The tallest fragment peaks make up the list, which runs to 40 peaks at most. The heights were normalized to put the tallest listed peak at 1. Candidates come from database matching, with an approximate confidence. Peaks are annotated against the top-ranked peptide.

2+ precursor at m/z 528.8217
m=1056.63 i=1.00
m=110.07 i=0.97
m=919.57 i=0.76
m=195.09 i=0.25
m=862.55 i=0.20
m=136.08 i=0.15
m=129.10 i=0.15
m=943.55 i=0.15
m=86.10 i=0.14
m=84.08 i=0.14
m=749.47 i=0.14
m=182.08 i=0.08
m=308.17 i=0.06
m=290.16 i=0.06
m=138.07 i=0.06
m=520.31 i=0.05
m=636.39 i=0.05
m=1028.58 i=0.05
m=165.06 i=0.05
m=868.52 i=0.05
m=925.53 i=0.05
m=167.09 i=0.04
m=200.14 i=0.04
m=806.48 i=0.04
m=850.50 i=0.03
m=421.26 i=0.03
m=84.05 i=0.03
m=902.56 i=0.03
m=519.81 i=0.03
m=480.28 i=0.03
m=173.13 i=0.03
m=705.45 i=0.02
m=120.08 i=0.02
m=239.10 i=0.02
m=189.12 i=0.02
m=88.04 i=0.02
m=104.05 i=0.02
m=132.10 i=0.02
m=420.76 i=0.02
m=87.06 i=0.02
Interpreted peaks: {"84.08": "imm K-NH3", "86.10": "imm L/I", "110.07": "imm H", "132.10": "y1", "136.08": "imm Y", "167.09": "a2", "189.12": "y2", "195.09": "b2", "290.16": "b3-H2O", "308.17": "b3", "421.26": "b4", "480.28": "y4", "519.81": "precursor-H2O++", "520.31": "precursor-NH3++", "636.39": "y5", "705.45": "b6", "749.47": "y6", "850.50": "b7-H2O", "862.55": "y7", "868.52": "b7", "919.57": "y8", "925.53": "b8", "1056.63": "precursor"}
Leading candidate: HGLIRKYGL
Probability: 99%
Theoretical neutral mass: 1055.6240 Da | Precursor mass error: +4.6 ppm | Matched intensity: 84% | Bond coverage: 8 of 8 | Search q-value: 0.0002 | Protein: Small ribosomal subunit protein uS14 (RPS29, P62273) | Protein positions: 28-36 | Organism: Homo sapiens | Precursor neutral mass: 1055.629 Da

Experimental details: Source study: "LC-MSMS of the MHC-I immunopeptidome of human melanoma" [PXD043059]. Organism(s): Homo sapiens. Experimental condition: extract: MHC class I immunoprecipitated peptides. No digest: the peptides were measured without adding a protease. Source instrument: orbitrap.